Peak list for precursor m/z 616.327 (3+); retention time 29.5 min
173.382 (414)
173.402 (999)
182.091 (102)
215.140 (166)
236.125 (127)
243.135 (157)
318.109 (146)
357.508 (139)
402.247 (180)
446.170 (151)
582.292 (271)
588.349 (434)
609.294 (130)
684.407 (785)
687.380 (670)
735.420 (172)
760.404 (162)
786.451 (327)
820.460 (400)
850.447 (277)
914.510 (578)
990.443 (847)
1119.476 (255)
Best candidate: LLRDSVPSEDFSVVQR
Assignment confidence: good
Other possibilities: none close
Chemical formula: C80H131N23O27 | Matched intensity: 27% | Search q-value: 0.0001 | Protein: ABC1 atypical kinase-like domain-containing protein (ubiB1, A0A0D8FSK2) | Residues: 139-154 | Protein's organism: Ferrimicrobium acidiphilum
Assignments: 402.247 [y3+], 582.292 [y10++], 588.349 [y5+], 684.407 [b6+], 735.420 [y6+], 850.447 [y7+]

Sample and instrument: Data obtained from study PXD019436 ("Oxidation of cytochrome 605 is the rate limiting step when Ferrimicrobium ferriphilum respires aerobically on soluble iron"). The sample originates from Ferrimicrobium acidiphilum DSM 19497. The sample: run type: fraction series; strain: DSM 19497; material: cells; fraction: basic reverse phase fraction 09. The sample was digested using trypsin. The mass spectrometer used was Orbitrap Fusion, with HCD as the fragmentation method.